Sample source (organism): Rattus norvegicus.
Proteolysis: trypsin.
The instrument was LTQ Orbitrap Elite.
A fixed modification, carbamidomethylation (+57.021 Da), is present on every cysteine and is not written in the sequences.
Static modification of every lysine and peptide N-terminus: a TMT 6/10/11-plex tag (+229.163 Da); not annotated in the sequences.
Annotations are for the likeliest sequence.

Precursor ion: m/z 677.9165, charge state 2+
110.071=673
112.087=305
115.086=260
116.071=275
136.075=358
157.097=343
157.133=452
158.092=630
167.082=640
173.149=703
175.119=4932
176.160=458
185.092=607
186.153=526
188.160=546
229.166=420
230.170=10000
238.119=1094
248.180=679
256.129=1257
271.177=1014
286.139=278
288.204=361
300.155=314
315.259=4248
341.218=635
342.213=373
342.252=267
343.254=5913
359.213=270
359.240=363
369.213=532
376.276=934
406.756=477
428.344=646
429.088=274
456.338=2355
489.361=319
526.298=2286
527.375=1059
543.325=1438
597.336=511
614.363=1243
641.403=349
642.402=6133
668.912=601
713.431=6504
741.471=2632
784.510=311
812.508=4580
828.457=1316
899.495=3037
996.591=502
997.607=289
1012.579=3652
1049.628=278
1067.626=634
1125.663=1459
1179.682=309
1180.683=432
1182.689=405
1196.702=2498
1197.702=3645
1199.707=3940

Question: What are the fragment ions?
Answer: 230.170 tag ion, 713.431 y7, 642.402 b4, 343.254 b1, 175.119 y1, 812.508 b6, 315.259 a1, 1012.579 y10, 899.495 y9, 741.471 b5, 456.338 b2, 526.298 y5-NH3, 543.325 y5, 828.457 y8, 256.129 int(APS), 614.363 y6, 238.119 int(APS-H2O), 527.375 b3, 271.177 y2-NH3, 428.344 a2, 167.082 int(PS-H2O), 1067.626 b9, 158.092 y1-NH3, 185.092 int(PS), 668.912 precursor-H2O(2+), 369.213 int(PSAI), 597.336 y6-NH3, 996.591 b8, 342.213 y3-NH3, 359.240 y3, 288.204 y2, 157.097 int(PS-CO), 300.155 int(IAD), 784.510 a6, 112.087 imm(R-NH3), 286.139 int(ADV), 1049.628 b9-H2O

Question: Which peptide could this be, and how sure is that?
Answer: LIADVAPSAIR
Estimated confidence: 99%

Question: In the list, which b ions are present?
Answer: b1, b2, b3, b4, b5, b6, b8 and b9.

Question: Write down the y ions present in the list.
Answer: y1, y2, y3, y5, y6, y7, y8, y9 and y10.